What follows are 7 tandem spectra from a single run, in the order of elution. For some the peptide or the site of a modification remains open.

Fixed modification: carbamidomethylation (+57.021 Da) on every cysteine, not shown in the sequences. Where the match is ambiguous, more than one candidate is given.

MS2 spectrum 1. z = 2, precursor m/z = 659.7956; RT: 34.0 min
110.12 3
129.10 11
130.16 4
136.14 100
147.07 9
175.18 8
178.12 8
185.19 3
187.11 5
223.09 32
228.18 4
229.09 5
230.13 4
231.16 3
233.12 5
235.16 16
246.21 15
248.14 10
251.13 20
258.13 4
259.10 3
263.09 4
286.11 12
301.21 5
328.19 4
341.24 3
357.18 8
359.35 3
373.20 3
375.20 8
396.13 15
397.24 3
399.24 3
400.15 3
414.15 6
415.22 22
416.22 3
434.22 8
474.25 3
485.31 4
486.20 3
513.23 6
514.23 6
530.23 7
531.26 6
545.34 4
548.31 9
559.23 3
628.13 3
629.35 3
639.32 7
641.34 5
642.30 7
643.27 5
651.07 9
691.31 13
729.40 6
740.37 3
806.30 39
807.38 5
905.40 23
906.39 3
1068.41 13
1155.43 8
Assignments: 147.07 [y1 +K]; 248.14 [y2 +T]; 434.22 [y4 +GE]; 548.31 [y5 +N]; 691.31 [y6 +E[Methyl]]; 806.30 [y7 +D]; 905.40 [y8 +V]; 1068.41 [y9 +Y]; 251.13 [b2 +YS]; 414.15 [b3 +Y]; 513.23 [b4 +V]; 628.13 [b5 +D]; 129.10 [y1-H2O]; 530.23 [y5-H2O]; 233.12 [b2-H2O]; 396.13 [b3-H2O]; 223.09 [a2]; 485.31 [a4]; 1155.43 [y10 or b10-NH3]; 651.07 [parent-H2O(2+)]; 397.24 [b3-H2O+i]; 807.38 [y7+i]; 906.39 [y8+i]
Peptide candidates: {"YSYVDE[Methyl]NGETK": "90%"}
Elemental formula: C57H83N13O23
Calculated mass: 1317.5725 Da
Mass error: +3.2 ppm
Bonds covered: 8 of 10

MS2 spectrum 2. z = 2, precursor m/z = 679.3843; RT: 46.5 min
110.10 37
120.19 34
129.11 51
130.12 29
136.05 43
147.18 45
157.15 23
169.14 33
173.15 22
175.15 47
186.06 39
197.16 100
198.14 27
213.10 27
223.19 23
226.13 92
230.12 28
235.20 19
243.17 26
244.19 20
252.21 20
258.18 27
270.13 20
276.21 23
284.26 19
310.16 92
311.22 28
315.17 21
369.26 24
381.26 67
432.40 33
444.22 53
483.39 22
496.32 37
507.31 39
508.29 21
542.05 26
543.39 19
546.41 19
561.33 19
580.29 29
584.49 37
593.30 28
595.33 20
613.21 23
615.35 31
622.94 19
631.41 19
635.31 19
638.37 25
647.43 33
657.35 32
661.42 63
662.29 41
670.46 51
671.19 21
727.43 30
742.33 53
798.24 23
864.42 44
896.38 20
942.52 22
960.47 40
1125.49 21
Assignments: 147.18 [y1 +K]; 276.21 [y2 +E]; 613.21 [y5 +HTV]; 727.43 [y6 +N]; 864.42 [y7 +H]; 197.16 [b2 +[Delta:H(2)C(2)]-LG]; 310.16 [b3 +L]; 381.26 [b4 +A]; 631.41 [b6 +IH]; 542.05 [b10(2+)]; 129.11 [y1-H2O]; 258.18 [y2-H2O]; 595.33 [y5-H2O]; 169.14 [a2]; 670.46 [parent-H2O(2+)]; 110.10 [imm H]
Peptide candidates: {"[Delta:H(2)C(2)]-LGLAIHNHTVEK": "80%"}

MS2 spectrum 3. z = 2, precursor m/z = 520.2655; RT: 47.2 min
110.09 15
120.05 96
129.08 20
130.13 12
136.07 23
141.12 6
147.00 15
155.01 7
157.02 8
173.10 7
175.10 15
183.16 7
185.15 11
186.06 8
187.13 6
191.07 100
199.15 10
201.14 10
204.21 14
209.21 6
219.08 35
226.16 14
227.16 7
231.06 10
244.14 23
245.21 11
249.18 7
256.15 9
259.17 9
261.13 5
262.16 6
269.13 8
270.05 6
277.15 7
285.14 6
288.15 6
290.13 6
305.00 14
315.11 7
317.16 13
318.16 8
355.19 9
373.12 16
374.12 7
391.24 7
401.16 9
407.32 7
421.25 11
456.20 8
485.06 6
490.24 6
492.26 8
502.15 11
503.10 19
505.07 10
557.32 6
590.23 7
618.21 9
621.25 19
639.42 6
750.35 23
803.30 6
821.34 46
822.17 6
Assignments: 147.00 [y1 +K]; 204.21 [y2 +G]; 317.16 [y3 +L]; 621.25 [y5 +NW[Trp->Kynurenin]]; 750.35 [y6 +E]; 821.34 [y7 +A]; 219.08 [b2 +AF]; 290.13 [b3 +A]; 129.08 [y1-H2O]; 490.24 [y4-NH3]; 803.30 [y7-H2O]; 201.14 [b2-H2O]; 401.16 [b4-H2O]; 191.07 [a2]; 262.16 [a3]; 120.05 [imm F]; 822.17 [y7+i]
Peptide candidates: {"AFAENW[Trp->Kynurenin]LGK": "80%"}

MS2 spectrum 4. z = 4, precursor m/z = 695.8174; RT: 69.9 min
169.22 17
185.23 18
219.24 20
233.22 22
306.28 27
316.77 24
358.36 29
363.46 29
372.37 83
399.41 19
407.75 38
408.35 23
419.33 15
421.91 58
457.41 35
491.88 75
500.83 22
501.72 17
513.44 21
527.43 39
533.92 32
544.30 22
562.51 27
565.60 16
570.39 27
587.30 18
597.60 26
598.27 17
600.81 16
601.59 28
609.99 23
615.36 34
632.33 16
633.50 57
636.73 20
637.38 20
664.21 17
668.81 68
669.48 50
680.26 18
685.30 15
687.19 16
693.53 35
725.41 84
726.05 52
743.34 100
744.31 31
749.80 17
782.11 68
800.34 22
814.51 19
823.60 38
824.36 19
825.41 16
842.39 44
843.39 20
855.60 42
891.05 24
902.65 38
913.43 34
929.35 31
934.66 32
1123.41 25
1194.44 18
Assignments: 570.39 [y9(2+)]; 855.60 [y15(2+)]; 891.05 [y16(2+) +A]; 934.66 [y17(2+) +S]; 680.26 [y19(3+) +VA]; 544.30 [b5]; 615.36 [b6 +A]; 743.34 [b7 +Q]; 372.37 [b7(2+)]; 842.39 [b8 +V]; 421.91 [b8(2+)]; 913.43 [b9 +A]; 457.41 [b9(2+)]; 500.83 [b10(2+) +S]; 587.30 [a6]; 744.31 [b7+i]; 843.39 [b8+i]
Peptide candidates: {"TM[Oxidation]SHAAQVASAMILAAAGHEDDFM[Dioxidation]TR": "25%", "TM[Oxidation]SHAAQVASAM[Dioxidation]ILAAAGHEDDFMTR": "5%"}

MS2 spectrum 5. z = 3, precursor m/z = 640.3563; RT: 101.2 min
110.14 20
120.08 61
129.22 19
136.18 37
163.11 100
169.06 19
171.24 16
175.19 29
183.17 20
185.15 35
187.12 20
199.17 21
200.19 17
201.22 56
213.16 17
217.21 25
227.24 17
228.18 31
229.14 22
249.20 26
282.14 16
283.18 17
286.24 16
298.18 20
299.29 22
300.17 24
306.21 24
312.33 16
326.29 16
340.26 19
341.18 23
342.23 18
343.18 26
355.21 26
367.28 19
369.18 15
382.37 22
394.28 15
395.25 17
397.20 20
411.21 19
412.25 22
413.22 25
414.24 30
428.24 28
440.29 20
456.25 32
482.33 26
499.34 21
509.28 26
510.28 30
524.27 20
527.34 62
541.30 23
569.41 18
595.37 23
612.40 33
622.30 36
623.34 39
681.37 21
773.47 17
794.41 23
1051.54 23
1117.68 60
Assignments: 175.19 [y1 +R]; 343.18 [y3 +AP]; 456.25 [y4 +I]; 527.34 [y5 +A]; 428.24 [y8(2+) +KEA]; 499.34 [b5]; 612.40 [b6 +L]; 510.28 [y5-NH3]; 367.28 [b3-H2O]; 595.37 [b6-NH3]; 201.22 [a2]; 414.24 [a4]
Peptide candidates: {"IDRGGLAPPDAKEAAIAPR via the M+1 peak": "99%"}
Elemental formula: C83H140N26O26
Calculated mass: 1917.0432 Da
Bonds covered: 7 of 18

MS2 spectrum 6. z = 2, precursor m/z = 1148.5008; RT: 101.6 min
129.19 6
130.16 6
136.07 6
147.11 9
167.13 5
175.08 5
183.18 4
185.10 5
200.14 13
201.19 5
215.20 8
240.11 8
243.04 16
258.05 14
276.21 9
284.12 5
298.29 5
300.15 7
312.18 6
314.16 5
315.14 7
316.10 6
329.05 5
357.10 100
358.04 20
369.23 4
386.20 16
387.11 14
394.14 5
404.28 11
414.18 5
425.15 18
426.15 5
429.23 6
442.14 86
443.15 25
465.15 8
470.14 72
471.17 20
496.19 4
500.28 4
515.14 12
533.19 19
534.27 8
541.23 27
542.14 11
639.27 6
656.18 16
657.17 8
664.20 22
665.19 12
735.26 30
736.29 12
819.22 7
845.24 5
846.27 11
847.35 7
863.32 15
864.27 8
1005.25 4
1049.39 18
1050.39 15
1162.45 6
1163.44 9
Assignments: 147.11 [y1 +K]; 276.21 [y2 +E]; 404.28 [y3 +Q]; 533.19 [y4 +E]; 664.20 [y5 +M]; 735.26 [y6 +A]; 863.32 [y7 +Q]; 1049.39 [y8 +W]; 1162.45 [y9 +L]; 243.04 [b2 +[Glu->pyro-Glu]-EM]; 357.10 [b3 +N]; 470.14 [b4 +I]; 541.23 [b5 +A]; 656.18 [b6 +D]; 819.22 [b7 +Y]; 1005.25 [b9 +DA]; 258.05 [y2-H2O]; 386.20 [y3-H2O]; 515.14 [y4-H2O]; 845.24 [y7-H2O]; 846.27 [y7-NH3]; 639.27 [b6-NH3]; 329.05 [a3]; 442.14 [a4]; 136.07 [imm Y]; 358.04 [b3+i]; 471.17 [b4+i]; 534.27 [y4+i]; 542.14 [b5+i]; 657.17 [b6+i]; 665.19 [y5+i]; 736.29 [y6+i]; 847.35 [y7-NH3+i]; 864.27 [y7+i]; 1050.39 [y8+i]
Peptide candidates: {"[Glu->pyro-Glu]-EMNIADYDAELWQAMEQEK": "75%"}

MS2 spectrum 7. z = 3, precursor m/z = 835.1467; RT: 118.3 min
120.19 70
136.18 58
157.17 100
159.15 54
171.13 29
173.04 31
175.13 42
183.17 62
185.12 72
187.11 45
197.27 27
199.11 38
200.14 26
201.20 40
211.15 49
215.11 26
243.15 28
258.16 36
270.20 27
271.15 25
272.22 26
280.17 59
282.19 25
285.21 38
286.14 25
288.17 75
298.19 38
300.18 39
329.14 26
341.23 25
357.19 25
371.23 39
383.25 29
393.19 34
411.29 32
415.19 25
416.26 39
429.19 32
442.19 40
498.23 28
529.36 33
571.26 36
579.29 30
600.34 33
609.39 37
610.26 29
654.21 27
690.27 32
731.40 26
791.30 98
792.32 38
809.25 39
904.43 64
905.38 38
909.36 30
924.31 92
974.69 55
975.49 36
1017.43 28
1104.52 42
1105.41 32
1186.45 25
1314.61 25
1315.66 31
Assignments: 175.13 [y1 +R]; 288.17 [y2 +L]; 1315.66 [y11]; 924.31 [y16(2+)]; 185.12 [b2 +AI]; 371.23 [b4 +AD]; 442.19 [b5 +A]; 270.20 [y2-H2O]; 157.17 [a2]; 974.69 [y17(2+) or y8]
Peptide candidates: {"AIADAITPALLHEVIAILHHDLR via the M+1 peak": "85%"}
Elemental formula: C114H188N32O31
Calculated mass: 2501.4118 Da
Bonds covered: 7 of 22

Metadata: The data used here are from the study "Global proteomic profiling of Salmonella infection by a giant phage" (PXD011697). The analysed material came from Salmonella phage SPN3US. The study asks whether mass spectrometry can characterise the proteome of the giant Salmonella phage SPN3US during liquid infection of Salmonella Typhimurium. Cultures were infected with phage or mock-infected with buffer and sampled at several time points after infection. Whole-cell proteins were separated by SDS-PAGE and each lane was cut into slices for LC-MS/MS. Sample conditions: material: cells; medium: M9CA medium with glucose. Protease: trypsin. Tandem mass spectra were obtained on Orbitrap Fusion Lumos. Low-resolution MS/MS; allow 0.5 m/z on fragment masses.